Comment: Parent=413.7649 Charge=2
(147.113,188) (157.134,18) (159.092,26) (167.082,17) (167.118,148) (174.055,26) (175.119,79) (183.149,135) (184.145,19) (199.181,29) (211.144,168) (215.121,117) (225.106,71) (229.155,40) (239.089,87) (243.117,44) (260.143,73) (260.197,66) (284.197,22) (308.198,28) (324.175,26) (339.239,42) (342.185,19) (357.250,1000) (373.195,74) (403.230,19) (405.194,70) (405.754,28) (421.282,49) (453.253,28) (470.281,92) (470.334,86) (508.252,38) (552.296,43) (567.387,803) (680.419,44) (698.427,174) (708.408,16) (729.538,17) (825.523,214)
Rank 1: KMPLPLK
Probability correct: 99%
Could also be: none in contention
Share of listed intensity explained: 71%; Measured neutral mass: 825.515 Da
Annotation: 147.113: y1, 183.149: int(PL-28), 211.144: int(PL), 243.117: b2-17, 260.143: b2, 260.197: y2, 284.197: y5(2+), 308.198: int(PLP), 339.239: y3-18, 342.185: int(MPL), 357.250: y3, 421.282: int(PLPL), 453.253: b4-17, 470.281: b4, 470.334: y4, 567.387: y5, 680.419: b6, 698.427: y6

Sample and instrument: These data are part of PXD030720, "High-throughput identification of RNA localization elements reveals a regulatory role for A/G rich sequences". Sample organism: Mus musculus. Sample details: material: RNA pull-down eluate from differentiated neuronal cell lysate; extract: desthiobiotinylated RNA affinity purification. The peptides come from proteins digested with trypsin. Which instrument? Q Exactive HF. Processing: isotope clusters collapsed and converted to charge 1; other peaks left as measured.